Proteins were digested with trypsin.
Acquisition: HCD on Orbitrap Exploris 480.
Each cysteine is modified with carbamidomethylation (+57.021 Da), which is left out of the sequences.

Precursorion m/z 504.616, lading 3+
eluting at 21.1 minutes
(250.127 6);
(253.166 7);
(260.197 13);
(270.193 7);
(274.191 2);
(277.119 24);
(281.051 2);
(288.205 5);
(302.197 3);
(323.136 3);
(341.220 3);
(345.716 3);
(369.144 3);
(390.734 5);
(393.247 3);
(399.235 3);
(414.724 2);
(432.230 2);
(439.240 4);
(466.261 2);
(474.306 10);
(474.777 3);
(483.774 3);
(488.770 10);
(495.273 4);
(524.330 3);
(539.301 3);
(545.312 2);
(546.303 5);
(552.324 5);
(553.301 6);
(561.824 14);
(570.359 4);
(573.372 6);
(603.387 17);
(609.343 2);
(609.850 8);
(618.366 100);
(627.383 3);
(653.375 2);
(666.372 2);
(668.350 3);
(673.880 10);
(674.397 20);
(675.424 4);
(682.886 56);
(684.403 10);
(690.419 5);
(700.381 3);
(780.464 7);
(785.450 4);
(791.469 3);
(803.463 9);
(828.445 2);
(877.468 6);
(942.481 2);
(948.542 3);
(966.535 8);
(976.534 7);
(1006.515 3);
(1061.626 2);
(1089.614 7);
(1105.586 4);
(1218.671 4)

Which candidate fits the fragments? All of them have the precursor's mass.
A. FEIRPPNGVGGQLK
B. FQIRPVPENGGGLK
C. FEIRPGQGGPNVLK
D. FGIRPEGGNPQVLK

Option C: FEIRPGQGGPNVLK.

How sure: high, 99%
Peak assignments:
- 618.366: y12^2
- 682.886: y13^2
- 277.119: b2
- 561.824: y11^2
- 260.197: y2
- 684.403: y7
- 673.880: y13-H2O^2
- 966.535: y10
- 609.850: y12-NH3^2
- 270.193: internal IR
- 553.301: y11-NH3^2
- 546.303: b4
- 570.359: y5
- 439.240: internal RPGQ
- 399.235: internal EIR
- 627.383: y6
- 483.774: y10^2
- 700.381: b6
- 942.481: b9
- 414.724: b7^2
- 828.445: b7